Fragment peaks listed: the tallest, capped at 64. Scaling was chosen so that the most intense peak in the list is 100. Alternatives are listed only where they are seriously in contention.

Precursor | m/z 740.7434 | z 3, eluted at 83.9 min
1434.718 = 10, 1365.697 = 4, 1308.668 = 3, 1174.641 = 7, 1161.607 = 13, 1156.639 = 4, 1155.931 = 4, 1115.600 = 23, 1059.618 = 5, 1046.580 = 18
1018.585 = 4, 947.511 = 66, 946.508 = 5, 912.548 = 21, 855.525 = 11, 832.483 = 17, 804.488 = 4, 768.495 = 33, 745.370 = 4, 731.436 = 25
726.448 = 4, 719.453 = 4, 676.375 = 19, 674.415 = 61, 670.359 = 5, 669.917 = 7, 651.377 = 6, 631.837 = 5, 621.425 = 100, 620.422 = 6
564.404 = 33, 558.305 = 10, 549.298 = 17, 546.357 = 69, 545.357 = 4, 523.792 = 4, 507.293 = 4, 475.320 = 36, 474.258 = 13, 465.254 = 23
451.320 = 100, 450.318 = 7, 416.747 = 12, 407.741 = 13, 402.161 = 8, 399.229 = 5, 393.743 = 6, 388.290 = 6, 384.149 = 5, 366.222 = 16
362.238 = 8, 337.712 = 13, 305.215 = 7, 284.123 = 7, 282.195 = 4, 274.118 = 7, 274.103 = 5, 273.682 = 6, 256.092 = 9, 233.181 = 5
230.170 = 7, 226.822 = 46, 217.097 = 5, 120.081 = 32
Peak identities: 451.320 (y1 +K(tmtpro)); 564.404 (y2 +L); 621.425 (y3 +G); 768.495 (y4 +F); 855.525 (y5 +S); 912.548 (y6 +G); 1059.618 (y7 +F); 1174.641 (y8 +S(fo)); 362.238 (b1 +(tmtpro)-G); 475.320 (b2 +L); 546.357 (b3 +A); 674.415 (b4 +Q); 731.436 (b5 +G); 832.483 (b6 +T); 947.511 (b7 +D); 1046.580 (b8 +V); 1161.607 (b9 +S(fo)); 1308.668 (b10 +F); 1365.697 (b11 +G); 1156.639 (y8-H2O); 1434.718 (b12-H2O); 804.488 (a6); 1018.585 (a8); 256.092 (internal GTD-H2O); 274.103 (internal GTD); 402.161 (internal QGTD); 120.081 (imm F); 305.215 (cleaved tag)
Peptide: (tmtpro)-GLAQGTDVS(fo)FGSFGLK(tmtpro)
Estimated confidence: 0.90
Competing matches: none in contention
Matched intensity: 68%
Precursor neutral mass: 2219.208 Da
Stretches of unproven order: none

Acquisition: Digested with trypsin. Instrument used: Orbitrap Fusion Lumos.